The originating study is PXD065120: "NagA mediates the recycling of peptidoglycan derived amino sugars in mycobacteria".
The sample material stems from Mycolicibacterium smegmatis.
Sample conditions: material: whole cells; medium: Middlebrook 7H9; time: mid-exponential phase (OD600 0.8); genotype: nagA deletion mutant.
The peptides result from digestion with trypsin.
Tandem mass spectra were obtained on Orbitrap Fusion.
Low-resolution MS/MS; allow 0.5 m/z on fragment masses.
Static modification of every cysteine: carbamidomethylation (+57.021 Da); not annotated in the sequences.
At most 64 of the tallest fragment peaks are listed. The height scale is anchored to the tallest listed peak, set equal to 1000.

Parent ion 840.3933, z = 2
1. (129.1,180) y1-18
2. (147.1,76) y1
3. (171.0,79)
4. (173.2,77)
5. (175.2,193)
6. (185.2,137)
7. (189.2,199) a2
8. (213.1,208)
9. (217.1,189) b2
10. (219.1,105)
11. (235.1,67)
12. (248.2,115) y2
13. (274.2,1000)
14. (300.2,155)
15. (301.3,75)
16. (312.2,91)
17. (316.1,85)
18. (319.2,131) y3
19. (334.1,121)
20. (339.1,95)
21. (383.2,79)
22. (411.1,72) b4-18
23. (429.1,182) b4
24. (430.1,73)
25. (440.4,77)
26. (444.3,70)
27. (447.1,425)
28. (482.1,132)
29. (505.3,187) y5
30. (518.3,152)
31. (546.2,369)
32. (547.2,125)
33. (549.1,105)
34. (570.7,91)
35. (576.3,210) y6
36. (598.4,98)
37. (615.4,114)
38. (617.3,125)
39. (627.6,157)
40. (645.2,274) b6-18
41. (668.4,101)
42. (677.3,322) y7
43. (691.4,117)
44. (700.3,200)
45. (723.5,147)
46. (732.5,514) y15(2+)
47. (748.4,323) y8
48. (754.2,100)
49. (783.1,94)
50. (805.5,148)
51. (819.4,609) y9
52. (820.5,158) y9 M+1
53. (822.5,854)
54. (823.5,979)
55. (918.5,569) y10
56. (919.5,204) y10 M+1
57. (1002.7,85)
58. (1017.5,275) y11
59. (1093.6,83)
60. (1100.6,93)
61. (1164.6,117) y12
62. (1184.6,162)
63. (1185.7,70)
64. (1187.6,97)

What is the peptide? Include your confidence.
SEPDSM[+15.9949]VVAATAGEATK
How sure: firm
Other contenders: -

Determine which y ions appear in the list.
y1, y2, y3, y5, y6, y7, y8, y9, y10, y11, y12 and y15.

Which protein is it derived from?
GAF domain, putative (MSMEG_4553, A0R0Y6), residues 39 to 55.

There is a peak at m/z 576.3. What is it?
m/z 576.3 represents y6, namely the last 6 residues (AGEATK), charge 1+.